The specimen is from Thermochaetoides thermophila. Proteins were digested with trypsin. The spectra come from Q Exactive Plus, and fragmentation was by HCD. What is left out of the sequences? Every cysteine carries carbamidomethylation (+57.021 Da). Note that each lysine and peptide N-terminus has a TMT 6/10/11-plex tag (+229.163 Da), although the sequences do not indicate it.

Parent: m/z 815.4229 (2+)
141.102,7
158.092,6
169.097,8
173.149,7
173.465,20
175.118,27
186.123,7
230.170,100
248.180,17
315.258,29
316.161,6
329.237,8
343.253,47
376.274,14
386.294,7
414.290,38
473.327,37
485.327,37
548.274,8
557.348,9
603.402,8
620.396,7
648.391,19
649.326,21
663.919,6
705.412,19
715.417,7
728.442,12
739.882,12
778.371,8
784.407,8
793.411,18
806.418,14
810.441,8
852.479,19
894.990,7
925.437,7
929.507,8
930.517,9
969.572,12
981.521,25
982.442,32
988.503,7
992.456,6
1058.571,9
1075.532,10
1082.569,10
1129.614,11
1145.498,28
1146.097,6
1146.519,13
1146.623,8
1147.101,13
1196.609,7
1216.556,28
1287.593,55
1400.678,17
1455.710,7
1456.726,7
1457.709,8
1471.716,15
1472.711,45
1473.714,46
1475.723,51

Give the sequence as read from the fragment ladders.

With a charge of 2+, the precursor at m/z 815.4229 amounts to 1628.831 Da as a neutral molecule.

y ions in order from the C-terminus, measured from water plus a proton (19.018):
y1 175.118: +156.100 = R
y 548.274: +373.156 = a gap (residues unknown)
y 649.326: +101.052 = T
y 778.371: +129.045 = E
y 925.437: +147.066 = F
y 1216.556: +291.119 = a gap consistent with Q + Y
y 1287.593: +71.037 = A
How far from the last y ion to MH+? 342.25 = L/I with the terminal +229.16

b fragments, read from the N-terminus, starting with one proton (1.007):
b1 343.253: +342.246 = L/I with the terminal +229.16
b2 414.290: +71.037 = A
b3 485.327: +71.037 = A
b4 648.391: +163.064 = Y
b5 705.412: +57.021 = G
b6 852.479: +147.067 = F
b7 981.521: +129.042 = E
b8 1082.569: +101.048 = T
b9 1196.609: +114.040 = N

From b 1196.609, y 175.118 and the neutral mass: 259.12 = a gap consistent with C(+57.02) + V, or M + Q

The steps fix LAAYGFETN<259.12>R, where a mass stands for residues that they leave open. Mass does not tell L from I, so L stands for either.

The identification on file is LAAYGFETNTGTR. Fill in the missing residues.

259.12: TGT, 259.117 by calculation
The whole peptide comes to 1628.836 Da, against 1628.831 measured.

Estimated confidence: high, 99%
Assigned peaks: 175.118 y1, 548.274 y5, 649.326 y6, 778.371 y7, 925.437 y8, 1216.556 y11, 1287.593 y12, 343.253 b1, 414.290 b2, 485.327 b3, 648.391 b4, 705.412 b5, 852.479 b6, 981.521 b7, 1082.569 b8, 1196.609 b9, 158.092 y1-NH3, 316.161 y3-NH3, 315.258 a1, 386.294 a2, 620.396 a4, 806.418 precursor-H2O²⁺, 230.170 whole tag